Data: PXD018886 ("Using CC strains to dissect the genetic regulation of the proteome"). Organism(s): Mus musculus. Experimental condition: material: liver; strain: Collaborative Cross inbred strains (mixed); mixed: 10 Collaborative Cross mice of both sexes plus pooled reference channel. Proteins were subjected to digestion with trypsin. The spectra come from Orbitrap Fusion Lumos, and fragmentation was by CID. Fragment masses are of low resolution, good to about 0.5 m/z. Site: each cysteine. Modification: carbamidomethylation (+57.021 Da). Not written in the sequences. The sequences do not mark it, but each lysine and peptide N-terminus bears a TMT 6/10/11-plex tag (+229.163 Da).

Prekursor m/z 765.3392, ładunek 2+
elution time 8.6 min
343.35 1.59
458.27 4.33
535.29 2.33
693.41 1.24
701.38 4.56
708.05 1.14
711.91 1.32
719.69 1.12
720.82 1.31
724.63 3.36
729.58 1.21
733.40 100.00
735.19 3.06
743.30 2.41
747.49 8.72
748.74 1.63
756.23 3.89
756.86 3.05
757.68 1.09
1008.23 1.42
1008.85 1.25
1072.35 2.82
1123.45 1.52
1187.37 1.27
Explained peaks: 1072.35 -> y9 | 458.27 -> b2 | 756.23 -> prec-H2O(2+)
ID: IDM[+15.9949]SSNNGCMR
P(correct): 30%
Other candidates: IDMSSNNGCM[+15.9949]R [25%]
Too few site-determining ions to place the modification firmly.
Observed mass: 1528.664 Da